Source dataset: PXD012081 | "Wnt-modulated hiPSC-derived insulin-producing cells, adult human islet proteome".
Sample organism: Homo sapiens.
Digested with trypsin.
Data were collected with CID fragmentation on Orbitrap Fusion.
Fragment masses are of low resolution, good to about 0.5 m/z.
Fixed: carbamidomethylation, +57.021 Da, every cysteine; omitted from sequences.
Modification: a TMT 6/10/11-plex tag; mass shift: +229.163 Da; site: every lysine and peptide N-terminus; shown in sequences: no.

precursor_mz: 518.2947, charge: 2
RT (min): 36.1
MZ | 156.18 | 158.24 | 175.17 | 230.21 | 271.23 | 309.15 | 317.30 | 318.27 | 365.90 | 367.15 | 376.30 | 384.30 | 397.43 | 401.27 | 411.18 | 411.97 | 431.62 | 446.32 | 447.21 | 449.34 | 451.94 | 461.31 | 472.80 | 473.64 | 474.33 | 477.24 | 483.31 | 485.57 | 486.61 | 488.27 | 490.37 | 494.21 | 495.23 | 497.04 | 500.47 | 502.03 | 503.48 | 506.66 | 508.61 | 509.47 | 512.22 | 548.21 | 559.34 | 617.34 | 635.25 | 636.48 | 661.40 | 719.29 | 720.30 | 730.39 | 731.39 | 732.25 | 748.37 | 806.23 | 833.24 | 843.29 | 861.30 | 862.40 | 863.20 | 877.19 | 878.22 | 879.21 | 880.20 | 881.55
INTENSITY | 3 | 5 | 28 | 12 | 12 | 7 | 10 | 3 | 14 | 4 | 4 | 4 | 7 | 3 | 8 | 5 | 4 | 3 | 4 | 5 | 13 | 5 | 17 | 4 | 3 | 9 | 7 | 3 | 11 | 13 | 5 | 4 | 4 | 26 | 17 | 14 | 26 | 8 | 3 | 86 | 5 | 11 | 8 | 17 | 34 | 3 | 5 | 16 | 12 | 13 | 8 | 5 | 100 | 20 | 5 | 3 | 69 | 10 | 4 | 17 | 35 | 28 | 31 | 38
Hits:
- SCASLLR: very strong, 99%
Formula: C40[13C]4H79N12[15N]O13S
From protein: Transcriptional repressor p66-beta (GATAD2B, Q8WXI9)
Neutral mass: 1034.575 Da
Order taken from the database: none
Assigned peaks: 748.37: b5, 509.47: parent-H2O++, 861.30: b6, 635.25: b4, 175.17: y1, 617.34: b4-H2O, 719.29: y6, 730.39: b5-H2O, 488.27: y4, 271.23: y2-NH3 or y5-H2O++, 548.21: b3, 862.40: b6 M+1, 317.30: b1, 477.24: b2, 731.39: b5-H2O M+1, 559.34: y5, 449.34: a2, 384.30: y3-NH3, 401.27: y3